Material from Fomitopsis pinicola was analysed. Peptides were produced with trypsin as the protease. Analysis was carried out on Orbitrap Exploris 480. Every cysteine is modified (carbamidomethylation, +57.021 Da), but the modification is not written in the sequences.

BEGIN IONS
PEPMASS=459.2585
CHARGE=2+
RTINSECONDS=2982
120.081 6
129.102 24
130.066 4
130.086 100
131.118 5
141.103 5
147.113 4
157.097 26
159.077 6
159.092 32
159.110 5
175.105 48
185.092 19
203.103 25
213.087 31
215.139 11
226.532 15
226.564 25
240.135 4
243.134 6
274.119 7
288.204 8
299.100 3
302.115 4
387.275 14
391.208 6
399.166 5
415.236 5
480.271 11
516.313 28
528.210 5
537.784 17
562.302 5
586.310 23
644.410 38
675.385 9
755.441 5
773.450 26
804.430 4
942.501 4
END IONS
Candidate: LELFGPNK
Reliability: almost certain, 99%
Mods: none
Observed mass: 916.502 Da
Annotation:
130.086 → y1-17
129.102 → y1-18
215.139 → a2
675.385 → y6
120.081 → immonium F
243.134 → b2
415.236 → y4
562.302 → y5
804.430 → y7
147.113 → y1